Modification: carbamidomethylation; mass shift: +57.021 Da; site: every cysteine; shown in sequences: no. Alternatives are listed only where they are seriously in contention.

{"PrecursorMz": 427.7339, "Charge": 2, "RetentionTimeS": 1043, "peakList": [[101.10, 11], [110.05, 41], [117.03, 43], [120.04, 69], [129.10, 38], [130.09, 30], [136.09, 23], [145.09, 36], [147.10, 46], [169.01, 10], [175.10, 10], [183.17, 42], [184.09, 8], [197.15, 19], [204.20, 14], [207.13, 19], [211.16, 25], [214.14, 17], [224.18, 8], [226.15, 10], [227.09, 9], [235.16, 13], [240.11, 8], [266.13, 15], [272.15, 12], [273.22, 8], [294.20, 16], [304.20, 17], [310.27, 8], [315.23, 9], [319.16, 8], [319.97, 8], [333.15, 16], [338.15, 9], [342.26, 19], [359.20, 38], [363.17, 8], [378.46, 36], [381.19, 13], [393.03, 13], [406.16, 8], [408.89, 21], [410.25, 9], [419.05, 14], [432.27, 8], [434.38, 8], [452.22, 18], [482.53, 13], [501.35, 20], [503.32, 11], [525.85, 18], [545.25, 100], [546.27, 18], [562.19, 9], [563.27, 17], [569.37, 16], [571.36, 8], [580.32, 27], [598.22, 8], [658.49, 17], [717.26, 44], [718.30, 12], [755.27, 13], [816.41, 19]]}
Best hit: VPLPDEGK (firm, 99%)
Mods: none
Monoisotopic mass: 853.4545 Da
Matched intensity: 28%
Cleavages seen: 6 of 7
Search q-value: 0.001
Species: Homo sapiens
Neutral mass: 853.453 Da
Stretches of unproven order: P4-D5
Annotated peaks: 129.10 -> y1-H2O, 147.10 -> y1, 169.01 -> a2, 197.15 -> b2, 204.20 -> y2, 310.27 -> b3, 315.23 -> y3-H2O, 333.15 -> y3, 378.46 -> y7 2+, 419.05 -> prec-H2O 2+, 545.25 -> y5, 546.27 -> y5 iso1, 658.49 -> y6, 755.27 -> y7

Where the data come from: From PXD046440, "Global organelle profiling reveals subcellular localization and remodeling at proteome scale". Species in the dataset: Homo sapiens and Human coronavirus OC43. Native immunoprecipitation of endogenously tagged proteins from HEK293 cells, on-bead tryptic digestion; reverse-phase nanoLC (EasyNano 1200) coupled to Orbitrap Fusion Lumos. Sample details: strain: HEK293; material: cells. Protease: trypsin. The instrument was Orbitrap Fusion Lumos, and the fragmentation method was HCD. Expect fragment mass errors of up to 0.5 m/z.